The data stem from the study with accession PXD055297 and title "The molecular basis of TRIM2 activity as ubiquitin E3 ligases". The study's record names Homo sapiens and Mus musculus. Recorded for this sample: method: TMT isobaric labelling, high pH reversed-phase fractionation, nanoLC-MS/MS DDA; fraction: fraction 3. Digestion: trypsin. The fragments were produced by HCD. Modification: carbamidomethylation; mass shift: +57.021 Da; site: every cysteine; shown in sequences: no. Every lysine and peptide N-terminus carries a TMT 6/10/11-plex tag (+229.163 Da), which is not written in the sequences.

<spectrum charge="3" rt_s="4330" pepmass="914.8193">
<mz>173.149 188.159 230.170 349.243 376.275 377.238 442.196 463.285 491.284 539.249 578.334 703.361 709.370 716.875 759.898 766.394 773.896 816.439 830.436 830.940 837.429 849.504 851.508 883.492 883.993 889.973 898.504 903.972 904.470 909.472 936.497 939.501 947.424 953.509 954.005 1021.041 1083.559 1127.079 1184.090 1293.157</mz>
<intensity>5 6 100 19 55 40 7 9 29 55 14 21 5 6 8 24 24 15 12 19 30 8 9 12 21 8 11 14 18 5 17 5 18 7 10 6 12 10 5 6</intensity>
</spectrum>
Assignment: FNPDEDKQNLFVAGMSDK - 0.99
PTMs: only the fixed ones; Elemental formula: C113[13C]12H195N26[15N]3O37S; Bonds covered: 13 of 17; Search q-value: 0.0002; Stretches of unproven order: P3-D4, E5-D6, K7-Q8, S16-D17
Peaks accounted for:
- cleaved tag, 230.170
- y1, 376.275
- b1, 377.238
- y6, 837.429
- b2, 491.284
- y5, 766.394
- b9^2+, 773.896
- b4, 703.361
- b10^2+ isotope, 830.940
- a1, 349.243
- b6, 947.424
- b11^2+ isotope, 904.470
- y7, 936.497
- b11^2+, 903.972
- y3, 578.334
- y8, 1083.559
- b10^2+, 830.436
- y12^2+, 898.504
- b12^2+ isotope, 954.005
- a2, 463.285
- b12^2+, 953.509
- b8^2+, 716.875
- y4, 709.370
- b17^2+, 1184.090